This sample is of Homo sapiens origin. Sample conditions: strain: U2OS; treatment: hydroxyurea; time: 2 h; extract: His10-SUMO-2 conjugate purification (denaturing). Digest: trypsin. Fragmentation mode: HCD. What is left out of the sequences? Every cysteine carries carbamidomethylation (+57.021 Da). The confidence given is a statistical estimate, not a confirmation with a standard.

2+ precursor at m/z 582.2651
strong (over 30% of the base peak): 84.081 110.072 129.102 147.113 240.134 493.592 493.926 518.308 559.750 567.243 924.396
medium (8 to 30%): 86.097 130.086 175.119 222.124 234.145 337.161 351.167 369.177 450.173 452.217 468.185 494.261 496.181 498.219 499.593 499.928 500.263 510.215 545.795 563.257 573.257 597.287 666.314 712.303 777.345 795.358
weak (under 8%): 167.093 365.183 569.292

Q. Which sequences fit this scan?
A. (-17.03)-QKEEVDSMSK [0.99]

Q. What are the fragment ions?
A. 147.11 y1 | 234.15 y2 | 365.18 y3 | 452.22 y4 | 567.24 y5 | 666.31 y6 | 795.36 y7 | 924.40 y8 | 240.13 b2 | 369.18 b3 | 498.22 b4 | 597.29 b5 | 129.10 y1-H2O | 130.09 y1-NH3 | 777.35 y7-H2O | 222.12 b2-H2O | 351.17 b3-H2O | 569.29 a5 | 573.26 parent-H2O²⁺ | 84.08 K-NH3 immonium

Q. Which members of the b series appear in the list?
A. b2, b3, b4 and b5.

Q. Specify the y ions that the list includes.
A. y1, y2, y3, y4, y5, y6, y7 and y8.

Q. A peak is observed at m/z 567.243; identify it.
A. mz=567.243; ion=y5; description=the last 5 residues (DSMSK), charge 1+

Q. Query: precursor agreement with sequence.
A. Calc. m/z 582.2661, error -1.7 ppm.